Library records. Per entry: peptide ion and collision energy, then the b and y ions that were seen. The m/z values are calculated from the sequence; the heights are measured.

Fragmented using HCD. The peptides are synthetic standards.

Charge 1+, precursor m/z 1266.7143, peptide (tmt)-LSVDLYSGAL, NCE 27
343.254 18 b1
347.193 1 y4
430.286 14 b2
510.256 2 y5
529.355 25 b3
644.382 100 b4
757.466 67 b5
920.529 82 b6
924.467 2 y9
1007.561 44 b7
1064.583 28 b8
1135.620 66 b9

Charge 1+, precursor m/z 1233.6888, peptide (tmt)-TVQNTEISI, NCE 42
219.134 2 y2
331.218 100 b1
430.286 49 b2
558.345 34 b3
672.388 29 b4
773.435 10 b5
902.478 8 b6

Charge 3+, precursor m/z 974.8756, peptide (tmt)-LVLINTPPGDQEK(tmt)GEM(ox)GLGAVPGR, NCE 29
175.119 13 y1
329.193 74 y3
343.254 74 b1
428.262 11 y4
442.323 87 b2
499.299 5 y5
555.407 100 b3
556.320 13 y6
668.491 71 b4
669.404 3 y7
708.895 13 y12^2+
726.426 13 y8
782.534 63 b5
837.446 45 y14^2+
873.461 8 y9
883.581 89 b6
894.959 3 y15^2+
932.551 16 b13^2+
961.062 3 b14^2+
971.996 11 y17^2+
1020.523 61 y18^2+
1025.583 16 b15^2+
1059.525 8 y11
1071.047 11 y19^2+
1128.068 21 y20^2+
1184.153 3 b18^2+
1184.610 16 y21^2+
1241.152 21 y22^2+
1248.183 11 b20^2+
1249.735 32 b10
1290.686 13 y23^2+
1297.717 16 b21^2+
1374.754 5 b23^2+
1506.837 5 b12